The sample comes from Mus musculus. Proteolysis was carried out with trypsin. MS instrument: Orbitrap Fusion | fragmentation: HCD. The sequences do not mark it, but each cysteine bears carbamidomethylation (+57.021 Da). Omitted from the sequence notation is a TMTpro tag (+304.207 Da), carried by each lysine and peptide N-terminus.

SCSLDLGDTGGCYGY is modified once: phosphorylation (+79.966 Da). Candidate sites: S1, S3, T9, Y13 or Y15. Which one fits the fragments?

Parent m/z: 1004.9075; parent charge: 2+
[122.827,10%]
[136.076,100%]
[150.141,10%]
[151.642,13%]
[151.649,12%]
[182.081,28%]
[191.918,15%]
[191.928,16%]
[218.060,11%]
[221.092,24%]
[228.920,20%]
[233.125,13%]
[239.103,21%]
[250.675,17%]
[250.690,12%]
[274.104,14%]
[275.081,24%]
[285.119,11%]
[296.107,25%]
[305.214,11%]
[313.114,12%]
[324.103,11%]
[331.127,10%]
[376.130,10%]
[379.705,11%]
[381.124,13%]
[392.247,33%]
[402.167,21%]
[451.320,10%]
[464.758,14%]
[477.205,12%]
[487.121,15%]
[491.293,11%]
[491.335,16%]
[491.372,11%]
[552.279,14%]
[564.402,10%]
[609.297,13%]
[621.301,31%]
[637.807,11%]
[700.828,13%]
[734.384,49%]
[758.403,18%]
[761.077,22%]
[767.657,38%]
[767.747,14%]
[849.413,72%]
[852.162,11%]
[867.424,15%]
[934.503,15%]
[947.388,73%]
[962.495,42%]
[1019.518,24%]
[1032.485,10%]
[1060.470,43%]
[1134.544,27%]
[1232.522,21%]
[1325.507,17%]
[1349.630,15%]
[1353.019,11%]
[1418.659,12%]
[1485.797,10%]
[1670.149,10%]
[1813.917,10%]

Placement on S3 fits b1 at 392.247 and b2 at 552.279; placement on S1 does not. The signal assigned to b5 at 947.388, b6 at 1060.470 and b8 at 1232.522 is compatible with S3 and not with T9. ion(s): y3 at 402.167, b5 at 947.388 and b6 at 1060.470 | fits: S3 | does not fit: Y13. Localized to S3: SCS[Phospho]LDLGDTGGCYGY.

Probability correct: 99%
Peak assignments: Imm-Y at 136.076, y1 at 182.081, int GC at 218.060, y2-H2O at 221.092, y2 at 239.103, int GDT at 274.104, int GGC at 275.081, int CY-CO at 296.107, intact tag at 305.214, int CY at 324.103, int GDTG at 331.127, int TGGC at 376.130, int GCY at 381.124, b1 at 392.247, y3 at 402.167, b2 at 552.279, b3-H3PO4 at 621.301, b4-H3PO4 at 734.384, b5-H3PO4 at 849.413, b5 at 947.388, b6-H3PO4 at 962.495, b7-H3PO4 at 1019.518, b6 at 1060.470, b8-H3PO4 at 1134.544, b8 at 1232.522, b11-H3PO4 at 1349.630